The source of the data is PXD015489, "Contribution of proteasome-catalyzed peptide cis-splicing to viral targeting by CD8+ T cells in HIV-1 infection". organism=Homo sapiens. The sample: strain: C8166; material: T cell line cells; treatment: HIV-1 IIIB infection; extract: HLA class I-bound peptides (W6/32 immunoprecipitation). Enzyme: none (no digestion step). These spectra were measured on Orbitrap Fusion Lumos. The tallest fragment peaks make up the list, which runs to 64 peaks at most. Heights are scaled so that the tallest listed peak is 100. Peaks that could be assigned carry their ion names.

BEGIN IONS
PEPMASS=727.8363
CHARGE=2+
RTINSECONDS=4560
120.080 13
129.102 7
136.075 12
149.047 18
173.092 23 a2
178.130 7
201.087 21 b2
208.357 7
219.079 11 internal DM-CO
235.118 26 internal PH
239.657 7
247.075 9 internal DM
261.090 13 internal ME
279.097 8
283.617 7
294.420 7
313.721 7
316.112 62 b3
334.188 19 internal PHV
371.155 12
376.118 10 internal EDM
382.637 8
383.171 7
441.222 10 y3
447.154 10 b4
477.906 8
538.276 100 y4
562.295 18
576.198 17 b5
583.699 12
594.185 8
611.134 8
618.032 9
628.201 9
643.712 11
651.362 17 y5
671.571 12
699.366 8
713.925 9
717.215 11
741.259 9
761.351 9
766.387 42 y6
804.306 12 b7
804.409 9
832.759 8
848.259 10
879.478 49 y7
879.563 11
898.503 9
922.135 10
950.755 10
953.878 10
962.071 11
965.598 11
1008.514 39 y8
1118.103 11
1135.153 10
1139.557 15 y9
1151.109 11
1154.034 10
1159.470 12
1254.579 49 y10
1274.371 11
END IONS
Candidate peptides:
- AEDMEIDIPHVW - near certain
Modifications: none; Molecular formula: C65H95N15O21S; Theoretical neutral mass: 1453.6548 Da; Intensity explained: 56%; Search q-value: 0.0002; From protein: Eukaryotic translation initiation factor 4 gamma 1 (EIF4G1, Q04637); Residues: 1326-1337; Organism: Homo sapiens; Stretches of unproven order: A1-E2, H10-W12